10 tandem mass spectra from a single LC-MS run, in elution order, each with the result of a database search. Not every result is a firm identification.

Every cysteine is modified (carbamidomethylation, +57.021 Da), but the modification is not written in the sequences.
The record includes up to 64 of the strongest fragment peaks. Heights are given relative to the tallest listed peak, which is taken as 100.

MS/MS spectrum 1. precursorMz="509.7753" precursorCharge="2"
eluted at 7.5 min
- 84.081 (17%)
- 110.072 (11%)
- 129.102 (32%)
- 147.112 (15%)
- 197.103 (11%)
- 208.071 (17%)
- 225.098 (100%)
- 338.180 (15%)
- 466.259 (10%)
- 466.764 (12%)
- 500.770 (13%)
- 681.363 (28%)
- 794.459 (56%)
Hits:
#1 SHLNRYTK, 0.90
Precursor error: +0.5 ppm | Bond coverage: 4 of 7 | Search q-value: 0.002 | Measured neutral mass: 1017.536 Da
Ion assignments: {"225.098": "b2", "794.459": "y6", "129.102": "y1-H2O", "681.363": "y5", "84.081": "Imm-K-NH3", "147.112": "y1", "338.180": "b3", "500.770": "precursor-H2O^2+", "197.103": "a2", "110.072": "Imm-H", "466.259": "y7^2+"}

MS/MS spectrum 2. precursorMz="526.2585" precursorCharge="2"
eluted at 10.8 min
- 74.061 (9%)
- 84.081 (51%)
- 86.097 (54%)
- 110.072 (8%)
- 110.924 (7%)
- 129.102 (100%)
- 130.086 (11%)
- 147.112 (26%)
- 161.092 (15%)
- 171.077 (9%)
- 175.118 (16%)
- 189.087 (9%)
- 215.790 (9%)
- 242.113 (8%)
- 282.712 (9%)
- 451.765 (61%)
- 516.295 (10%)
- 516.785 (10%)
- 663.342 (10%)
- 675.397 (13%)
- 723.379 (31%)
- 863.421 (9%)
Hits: no reliable match
Measured neutral mass: 1050.502 Da

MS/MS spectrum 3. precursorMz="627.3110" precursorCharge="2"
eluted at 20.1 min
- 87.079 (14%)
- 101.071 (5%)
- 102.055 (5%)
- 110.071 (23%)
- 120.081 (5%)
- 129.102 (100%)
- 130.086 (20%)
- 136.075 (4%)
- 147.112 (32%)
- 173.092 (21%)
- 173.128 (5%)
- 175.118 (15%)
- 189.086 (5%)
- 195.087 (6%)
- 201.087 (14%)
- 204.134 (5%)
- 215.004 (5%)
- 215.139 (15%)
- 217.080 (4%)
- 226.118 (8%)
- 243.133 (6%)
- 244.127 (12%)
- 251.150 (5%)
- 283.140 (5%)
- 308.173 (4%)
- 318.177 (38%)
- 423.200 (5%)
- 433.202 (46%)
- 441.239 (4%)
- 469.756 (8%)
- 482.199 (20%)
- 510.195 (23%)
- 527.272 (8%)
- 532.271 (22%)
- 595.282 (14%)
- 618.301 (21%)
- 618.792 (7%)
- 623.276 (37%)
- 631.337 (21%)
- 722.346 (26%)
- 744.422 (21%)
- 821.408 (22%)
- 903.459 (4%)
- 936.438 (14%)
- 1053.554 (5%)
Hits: not identified
Measured neutral mass: 1252.607 Da

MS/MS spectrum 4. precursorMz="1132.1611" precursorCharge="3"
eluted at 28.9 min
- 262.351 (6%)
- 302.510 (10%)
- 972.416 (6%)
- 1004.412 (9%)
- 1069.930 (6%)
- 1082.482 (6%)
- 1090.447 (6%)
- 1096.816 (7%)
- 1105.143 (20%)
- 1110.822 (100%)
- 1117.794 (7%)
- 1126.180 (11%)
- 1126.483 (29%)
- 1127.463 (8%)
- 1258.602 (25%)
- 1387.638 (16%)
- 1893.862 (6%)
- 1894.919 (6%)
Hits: none found
Measured neutral mass: 3393.461 Da

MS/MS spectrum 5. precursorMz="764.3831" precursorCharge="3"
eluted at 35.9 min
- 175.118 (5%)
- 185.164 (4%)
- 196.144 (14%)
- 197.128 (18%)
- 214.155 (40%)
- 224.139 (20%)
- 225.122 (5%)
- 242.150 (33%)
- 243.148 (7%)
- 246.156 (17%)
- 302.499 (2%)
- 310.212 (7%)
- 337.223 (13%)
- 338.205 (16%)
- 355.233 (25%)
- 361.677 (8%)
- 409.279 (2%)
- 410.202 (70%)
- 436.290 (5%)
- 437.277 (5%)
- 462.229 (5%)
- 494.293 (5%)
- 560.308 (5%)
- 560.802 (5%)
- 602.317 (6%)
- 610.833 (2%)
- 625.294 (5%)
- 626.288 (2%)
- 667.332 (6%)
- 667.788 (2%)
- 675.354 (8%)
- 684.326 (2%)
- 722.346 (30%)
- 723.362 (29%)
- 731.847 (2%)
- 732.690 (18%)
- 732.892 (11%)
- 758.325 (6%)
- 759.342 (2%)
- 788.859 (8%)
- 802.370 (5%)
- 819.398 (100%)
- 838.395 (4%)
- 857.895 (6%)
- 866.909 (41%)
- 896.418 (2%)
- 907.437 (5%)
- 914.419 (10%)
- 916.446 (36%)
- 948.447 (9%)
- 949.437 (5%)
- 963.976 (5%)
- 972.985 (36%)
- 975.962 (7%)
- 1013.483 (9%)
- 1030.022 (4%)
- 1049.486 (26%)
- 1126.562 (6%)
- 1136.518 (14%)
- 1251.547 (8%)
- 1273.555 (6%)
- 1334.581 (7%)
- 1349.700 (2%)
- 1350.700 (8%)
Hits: not identified
Measured neutral mass: 2290.127 Da

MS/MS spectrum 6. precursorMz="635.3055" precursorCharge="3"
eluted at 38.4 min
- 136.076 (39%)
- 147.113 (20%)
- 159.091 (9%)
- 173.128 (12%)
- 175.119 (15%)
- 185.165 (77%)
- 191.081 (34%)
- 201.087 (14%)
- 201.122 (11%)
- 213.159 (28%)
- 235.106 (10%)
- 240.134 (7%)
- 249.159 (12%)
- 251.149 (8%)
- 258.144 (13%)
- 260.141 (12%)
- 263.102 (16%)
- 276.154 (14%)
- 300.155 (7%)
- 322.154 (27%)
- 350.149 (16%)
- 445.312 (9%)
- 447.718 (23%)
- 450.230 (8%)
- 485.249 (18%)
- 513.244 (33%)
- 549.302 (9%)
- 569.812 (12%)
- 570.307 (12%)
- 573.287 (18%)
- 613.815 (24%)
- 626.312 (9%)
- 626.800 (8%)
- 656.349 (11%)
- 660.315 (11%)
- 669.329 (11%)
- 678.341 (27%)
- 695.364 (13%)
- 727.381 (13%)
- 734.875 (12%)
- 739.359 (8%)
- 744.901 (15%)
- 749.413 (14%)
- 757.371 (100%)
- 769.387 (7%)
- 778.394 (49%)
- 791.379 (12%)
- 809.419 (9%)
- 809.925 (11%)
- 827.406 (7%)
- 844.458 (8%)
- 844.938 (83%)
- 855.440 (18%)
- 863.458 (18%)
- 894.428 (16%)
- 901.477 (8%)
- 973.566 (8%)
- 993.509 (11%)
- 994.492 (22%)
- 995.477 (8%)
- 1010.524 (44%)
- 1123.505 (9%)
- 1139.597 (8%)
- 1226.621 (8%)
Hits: no reliable match
Measured neutral mass: 1902.895 Da

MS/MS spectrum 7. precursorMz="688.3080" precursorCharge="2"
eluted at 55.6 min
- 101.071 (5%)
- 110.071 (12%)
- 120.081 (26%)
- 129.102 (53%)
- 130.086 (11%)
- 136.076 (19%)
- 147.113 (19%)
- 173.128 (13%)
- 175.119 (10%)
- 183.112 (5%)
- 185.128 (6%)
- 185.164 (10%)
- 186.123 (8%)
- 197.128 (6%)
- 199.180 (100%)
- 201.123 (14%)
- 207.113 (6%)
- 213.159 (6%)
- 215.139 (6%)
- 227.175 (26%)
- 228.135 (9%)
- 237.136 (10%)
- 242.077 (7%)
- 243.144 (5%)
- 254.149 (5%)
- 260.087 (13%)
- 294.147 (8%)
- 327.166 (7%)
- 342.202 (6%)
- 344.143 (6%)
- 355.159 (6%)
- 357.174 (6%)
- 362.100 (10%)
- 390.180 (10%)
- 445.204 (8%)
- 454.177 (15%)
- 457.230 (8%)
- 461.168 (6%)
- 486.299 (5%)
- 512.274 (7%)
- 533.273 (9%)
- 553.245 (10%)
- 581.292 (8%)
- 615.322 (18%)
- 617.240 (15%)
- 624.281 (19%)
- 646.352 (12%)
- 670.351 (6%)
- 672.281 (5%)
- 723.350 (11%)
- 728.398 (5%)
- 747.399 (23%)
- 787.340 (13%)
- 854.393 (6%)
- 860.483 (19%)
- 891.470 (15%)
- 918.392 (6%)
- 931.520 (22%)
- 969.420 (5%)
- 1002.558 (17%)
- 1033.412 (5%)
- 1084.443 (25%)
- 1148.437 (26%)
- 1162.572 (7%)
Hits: no confident match
Measured neutral mass: 1374.601 Da
Several fragments fit a peptide of similar m/z: LIDDMVAYCM[Oxidation]K [z=2] - y1 147.113, b2 227.175, y2 294.147, b3 342.202, y3 454.177, b4 457.230, y4 617.240, y7 918.392, y8 1033.412, y9 1148.437

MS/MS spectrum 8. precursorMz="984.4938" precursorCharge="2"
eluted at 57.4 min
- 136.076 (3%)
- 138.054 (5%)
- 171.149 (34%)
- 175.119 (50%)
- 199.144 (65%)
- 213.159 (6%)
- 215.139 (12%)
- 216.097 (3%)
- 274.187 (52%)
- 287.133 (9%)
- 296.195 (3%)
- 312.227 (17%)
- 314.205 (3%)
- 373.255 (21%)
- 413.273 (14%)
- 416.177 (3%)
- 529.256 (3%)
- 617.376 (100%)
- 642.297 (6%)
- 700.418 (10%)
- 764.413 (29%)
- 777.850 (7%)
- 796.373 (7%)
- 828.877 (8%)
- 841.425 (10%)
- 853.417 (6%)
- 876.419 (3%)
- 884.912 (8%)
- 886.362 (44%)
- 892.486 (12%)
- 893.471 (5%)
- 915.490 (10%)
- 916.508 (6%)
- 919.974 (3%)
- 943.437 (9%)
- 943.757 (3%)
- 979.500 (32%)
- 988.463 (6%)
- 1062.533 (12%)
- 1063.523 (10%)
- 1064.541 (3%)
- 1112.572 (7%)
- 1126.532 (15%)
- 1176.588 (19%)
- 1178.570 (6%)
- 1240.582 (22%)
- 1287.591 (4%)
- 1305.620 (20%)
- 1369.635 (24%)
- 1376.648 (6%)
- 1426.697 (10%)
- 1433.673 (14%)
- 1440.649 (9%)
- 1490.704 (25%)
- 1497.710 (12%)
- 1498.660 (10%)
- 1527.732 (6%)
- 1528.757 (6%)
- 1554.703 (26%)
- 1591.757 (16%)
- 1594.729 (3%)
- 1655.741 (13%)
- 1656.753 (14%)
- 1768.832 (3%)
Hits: no reliable match
Measured neutral mass: 1966.973 Da
Several fragments fit a peptide of similar m/z: VVLTGGAENM[Oxidation]SQM[Oxidation]PFVVR [z=2] - y1 175.119, b2 199.144, y2 274.187, b3 312.227, y3 373.255, b4 413.273, y5 617.376, y6 764.413, y8 979.500, y9 1126.532, y10 1240.582, y14 1554.703, b15 1594.729, y15 1655.741, y16 1768.832

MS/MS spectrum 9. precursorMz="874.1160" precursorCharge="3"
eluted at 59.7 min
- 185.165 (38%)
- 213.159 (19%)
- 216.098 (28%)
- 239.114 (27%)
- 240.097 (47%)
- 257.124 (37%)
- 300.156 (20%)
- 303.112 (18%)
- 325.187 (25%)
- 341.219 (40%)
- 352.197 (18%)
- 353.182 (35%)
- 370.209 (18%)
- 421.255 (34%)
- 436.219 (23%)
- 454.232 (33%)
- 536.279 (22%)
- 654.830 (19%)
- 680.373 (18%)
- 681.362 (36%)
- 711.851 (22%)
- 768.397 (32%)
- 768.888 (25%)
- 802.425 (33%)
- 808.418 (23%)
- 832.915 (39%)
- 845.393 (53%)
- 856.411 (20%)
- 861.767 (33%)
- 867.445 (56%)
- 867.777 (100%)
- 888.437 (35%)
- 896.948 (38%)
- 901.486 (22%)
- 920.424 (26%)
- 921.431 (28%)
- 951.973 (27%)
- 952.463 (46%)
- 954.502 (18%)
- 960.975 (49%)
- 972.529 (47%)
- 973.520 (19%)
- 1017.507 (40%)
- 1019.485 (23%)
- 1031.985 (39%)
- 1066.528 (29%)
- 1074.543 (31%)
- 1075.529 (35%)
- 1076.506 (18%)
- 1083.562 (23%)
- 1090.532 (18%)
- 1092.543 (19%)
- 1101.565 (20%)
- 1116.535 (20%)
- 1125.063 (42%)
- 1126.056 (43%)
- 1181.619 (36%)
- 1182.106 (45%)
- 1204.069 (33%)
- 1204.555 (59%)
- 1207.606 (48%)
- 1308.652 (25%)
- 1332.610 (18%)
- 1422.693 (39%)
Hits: not identified
Measured neutral mass: 2619.326 Da

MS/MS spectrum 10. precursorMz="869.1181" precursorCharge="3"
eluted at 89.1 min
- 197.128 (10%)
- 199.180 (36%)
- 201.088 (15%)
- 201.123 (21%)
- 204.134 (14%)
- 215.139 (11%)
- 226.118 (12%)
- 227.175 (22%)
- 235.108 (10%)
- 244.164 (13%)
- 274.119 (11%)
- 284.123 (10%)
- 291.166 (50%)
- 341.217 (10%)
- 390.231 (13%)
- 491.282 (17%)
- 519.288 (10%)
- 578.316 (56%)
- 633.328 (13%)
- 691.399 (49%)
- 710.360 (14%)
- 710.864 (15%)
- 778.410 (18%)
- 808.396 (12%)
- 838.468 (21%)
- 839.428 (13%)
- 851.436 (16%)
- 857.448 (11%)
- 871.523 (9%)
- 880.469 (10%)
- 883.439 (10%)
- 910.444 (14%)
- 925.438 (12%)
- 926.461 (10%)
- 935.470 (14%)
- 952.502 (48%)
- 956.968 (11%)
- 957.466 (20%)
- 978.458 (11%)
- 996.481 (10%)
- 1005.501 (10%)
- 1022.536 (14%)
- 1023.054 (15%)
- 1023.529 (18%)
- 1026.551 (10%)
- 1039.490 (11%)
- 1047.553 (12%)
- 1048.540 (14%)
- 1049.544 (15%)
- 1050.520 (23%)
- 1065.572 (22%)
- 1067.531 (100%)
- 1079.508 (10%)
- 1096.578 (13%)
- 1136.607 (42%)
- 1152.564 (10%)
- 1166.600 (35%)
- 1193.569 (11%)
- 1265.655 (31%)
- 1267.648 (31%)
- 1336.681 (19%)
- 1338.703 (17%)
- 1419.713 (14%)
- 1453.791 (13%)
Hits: unassigned
Measured neutral mass: 2604.332 Da

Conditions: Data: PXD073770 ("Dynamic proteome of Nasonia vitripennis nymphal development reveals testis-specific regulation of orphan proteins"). The specimen is from Nasonia vitripennis. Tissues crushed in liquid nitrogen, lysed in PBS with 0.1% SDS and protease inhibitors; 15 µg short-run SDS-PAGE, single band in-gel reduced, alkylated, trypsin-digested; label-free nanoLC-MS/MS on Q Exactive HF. Digestion protease: trypsin. Which instrument? Q Exactive HF.